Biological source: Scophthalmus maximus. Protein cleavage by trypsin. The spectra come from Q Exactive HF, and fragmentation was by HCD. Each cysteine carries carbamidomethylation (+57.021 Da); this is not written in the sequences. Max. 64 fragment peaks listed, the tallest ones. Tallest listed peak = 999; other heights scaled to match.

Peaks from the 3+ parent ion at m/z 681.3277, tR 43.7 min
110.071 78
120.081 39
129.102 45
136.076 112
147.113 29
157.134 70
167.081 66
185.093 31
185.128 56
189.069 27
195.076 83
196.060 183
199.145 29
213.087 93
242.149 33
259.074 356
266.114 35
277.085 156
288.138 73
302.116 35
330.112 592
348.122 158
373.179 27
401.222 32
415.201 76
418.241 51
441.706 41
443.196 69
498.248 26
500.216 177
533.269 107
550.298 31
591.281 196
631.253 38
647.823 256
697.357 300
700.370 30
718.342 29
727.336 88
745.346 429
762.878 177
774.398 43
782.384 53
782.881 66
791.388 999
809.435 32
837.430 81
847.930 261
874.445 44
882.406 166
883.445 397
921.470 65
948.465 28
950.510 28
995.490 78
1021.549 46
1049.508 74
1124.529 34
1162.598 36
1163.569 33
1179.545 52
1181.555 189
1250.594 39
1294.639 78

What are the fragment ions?
y1 +K: 147.113
y3 +RD: 418.241
y4 +D: 533.269
y6 +PD: 745.346
y6^2+: 373.179
y7 +H: 882.406
y7^2+: 441.706
y8 +L: 995.490
y8^2+: 498.248
y9 +E: 1124.529
y10 +G: 1181.555
y10^2+: 591.281
y11 +I: 1294.639
y11^2+: 647.823
y12^2+ +V: 697.357
y13^2+ +M: 762.878
y14^2+ +G: 791.388
y15^2+ +L: 847.930
y16^2+ +A: 883.445
b2 +EM(ox): 277.085
b3 +A: 348.122
y1-H2O: 129.102
y6-H2O: 727.336
y14-H2O^2+: 782.384
y14-NH3^2+: 782.881
y16-H2O^2+: 874.445
b2-CH4SO: 213.087
b2-H2O: 259.074
b3-H2O: 330.112
b4-H2O: 443.196
b5-H2O: 500.216
b6-H2O: 631.253
internal-AL-CO: 157.134
internal-AL: 185.128
internal-GM: 189.069
internal-ALG: 242.149
internal-GMV: 288.138
internal-LGMV: 401.222
imm H: 110.071

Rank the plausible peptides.
EM(ox)ALGMVIGELHPDDRDK
Confidence: confident, 99%

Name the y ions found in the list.
y1, y3, y4, y6, y7, y8, y9, y10, y11, y12, y13, y14, y15 and y16.

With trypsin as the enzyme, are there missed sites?
After R16; 1 in total.

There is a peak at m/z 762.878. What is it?
The ion y13^2+ accounts for m/z 762.878: the last 13 residues (MVIGELHPDDRDK), charge 2+.